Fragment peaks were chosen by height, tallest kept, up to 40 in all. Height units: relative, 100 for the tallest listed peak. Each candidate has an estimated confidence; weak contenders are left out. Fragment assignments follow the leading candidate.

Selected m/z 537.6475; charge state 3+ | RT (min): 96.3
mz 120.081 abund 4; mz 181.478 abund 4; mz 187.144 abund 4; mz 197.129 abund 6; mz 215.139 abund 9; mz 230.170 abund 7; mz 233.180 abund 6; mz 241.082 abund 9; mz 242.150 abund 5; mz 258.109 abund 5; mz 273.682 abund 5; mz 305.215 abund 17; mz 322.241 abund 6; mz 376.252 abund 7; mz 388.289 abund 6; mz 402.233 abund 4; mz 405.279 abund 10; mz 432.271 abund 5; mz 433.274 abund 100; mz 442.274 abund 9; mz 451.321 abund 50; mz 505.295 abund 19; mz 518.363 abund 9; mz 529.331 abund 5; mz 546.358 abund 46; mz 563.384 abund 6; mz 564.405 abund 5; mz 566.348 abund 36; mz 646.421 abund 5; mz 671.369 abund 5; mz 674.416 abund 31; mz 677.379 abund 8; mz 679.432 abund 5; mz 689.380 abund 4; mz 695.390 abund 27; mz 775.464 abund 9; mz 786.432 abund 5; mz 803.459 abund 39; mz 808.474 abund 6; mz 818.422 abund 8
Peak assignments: y1+ at 451.321 | y2+ at 566.348 | y3+ at 695.390 | y4+ at 808.474 | b1+ at 433.274 | b2+ at 546.358 | b3+ at 674.416 | b4+ at 803.459 | y3-H2O+ at 677.379 | b2-NH3+ at 529.331 | b4-NH3+ at 786.432 | a1+ at 405.279 | a2+ at 518.363 | a3+ at 646.421 | a4+ at 775.464 | internal LQ at 242.150 | internal QE at 258.109 | tag ion at 305.215
Candidate peptides:
#1 (+304.21)-QLQELEDK(+304.21) (0.99)
Formula: C58[13C]14H121N13[15N]4O23
Precursor error: +2.1 ppm
Order taken from the database: none

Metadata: The study covers Homo sapiens and Mus musculus. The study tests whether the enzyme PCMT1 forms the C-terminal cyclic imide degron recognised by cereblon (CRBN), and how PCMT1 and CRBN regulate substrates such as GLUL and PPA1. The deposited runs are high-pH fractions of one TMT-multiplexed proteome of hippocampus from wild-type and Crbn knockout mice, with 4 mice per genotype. Experimental condition: run type: fraction series; material: hippocampus; tmt channels: wild type and Crbn knockout mice (4 each); fraction: 14. Digestion of the proteins employed trypsin. Acquisition: HCD on Orbitrap Eclipse.